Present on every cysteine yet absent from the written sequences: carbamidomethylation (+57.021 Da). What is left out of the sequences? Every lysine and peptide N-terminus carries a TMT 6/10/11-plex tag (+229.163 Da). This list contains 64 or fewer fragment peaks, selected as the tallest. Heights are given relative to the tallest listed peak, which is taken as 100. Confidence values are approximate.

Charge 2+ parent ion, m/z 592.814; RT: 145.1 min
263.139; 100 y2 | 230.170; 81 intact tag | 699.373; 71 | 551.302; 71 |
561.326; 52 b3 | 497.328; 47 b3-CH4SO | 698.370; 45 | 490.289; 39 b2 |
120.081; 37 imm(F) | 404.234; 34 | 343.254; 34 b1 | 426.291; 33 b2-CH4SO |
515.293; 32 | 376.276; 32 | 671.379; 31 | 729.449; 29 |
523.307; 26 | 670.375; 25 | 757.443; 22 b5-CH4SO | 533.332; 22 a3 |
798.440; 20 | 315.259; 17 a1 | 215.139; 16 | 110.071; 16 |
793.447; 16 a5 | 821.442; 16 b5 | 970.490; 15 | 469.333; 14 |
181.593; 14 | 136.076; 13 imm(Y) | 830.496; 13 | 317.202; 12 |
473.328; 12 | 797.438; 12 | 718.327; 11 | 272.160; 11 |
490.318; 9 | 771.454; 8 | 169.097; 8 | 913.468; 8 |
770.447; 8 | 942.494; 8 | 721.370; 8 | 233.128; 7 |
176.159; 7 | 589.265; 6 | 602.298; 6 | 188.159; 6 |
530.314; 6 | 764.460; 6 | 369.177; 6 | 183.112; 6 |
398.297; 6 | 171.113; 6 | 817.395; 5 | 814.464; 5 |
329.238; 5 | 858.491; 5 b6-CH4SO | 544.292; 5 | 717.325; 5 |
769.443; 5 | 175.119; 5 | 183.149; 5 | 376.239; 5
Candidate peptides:
1. LM(ox)APYTPF	very high
Modifications: oxidation on M2
Chemical formula: C54[13C]4H86N9[15N]O14S
Calculated monoisotopic mass: 1183.6150 Da
From protein: Isoleucine--tRNA ligase, cytoplasmic (IARS1, A0A8D0NUF4)
Protein positions: 768-775
Organism: Sus scrofa
Neutral mass: 1183.613 Da
Cleavage: one end was not made by the enzyme
Order not shown by the fragments: P4-Y5, P7-F8

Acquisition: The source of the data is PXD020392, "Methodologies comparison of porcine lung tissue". The sample originates from Sus scrofa domesticus. Experimental condition: material: lung tissue; tmt mix: control and hydrogen sulfide inhalation lung samples; fraction: fraction 4. Peptides were produced with trypsin as the protease. Which instrument and fragmentation? Orbitrap Fusion Lumos and HCD.